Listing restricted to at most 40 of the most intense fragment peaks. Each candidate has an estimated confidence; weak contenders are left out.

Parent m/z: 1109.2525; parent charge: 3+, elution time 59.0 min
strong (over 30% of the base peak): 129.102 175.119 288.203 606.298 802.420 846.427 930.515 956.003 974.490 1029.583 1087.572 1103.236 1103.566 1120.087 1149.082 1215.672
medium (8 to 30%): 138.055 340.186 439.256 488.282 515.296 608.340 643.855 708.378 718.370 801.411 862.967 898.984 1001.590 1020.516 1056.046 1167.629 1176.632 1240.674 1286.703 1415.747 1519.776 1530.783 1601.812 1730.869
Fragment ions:
1029.58 → b10
1103.57 → parent-NH3 3+
1087.57 → y9
1149.08 → y20 2+
802.42 → b8
974.49 → y8
606.30 → b6
288.20 → y2
1120.09 → b21 2+
1215.67 → y10
956.00 → b18 2+
930.52 → b9
175.12 → y1
846.43 → y7
1103.24 → parent-H2O 3+
1286.70 → y11
718.37 → y6
1415.75 → y12
1176.63 → b22 2+
488.28 → y4
1001.59 → a10
515.30 → b10 2+
1056.05 → b20 2+
708.38 → y12 2+
1519.78 → b28 2+
1020.52 → b19 2+
1601.81 → y14
801.41 → y14 2+
340.19 → internal PLE
1530.78 → y13
439.26 → internal VPLE
608.34 → y10 2+
1167.63 → b22-H2O 2+
1730.87 → y15
862.97 → b16 2+
643.86 → y11 2+
Peptide call: RAASGYPVKVPLEVQEADEAKLQQTEAELR, probability 99%
Bonds covered: 17 of 29
Taxon: Homo sapiens
Neutral mass: 3324.736 Da

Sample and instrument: The sample was sourced from Homo sapiens. Peptides were produced with trypsin as the protease. MS/MS fragmentation: HCD.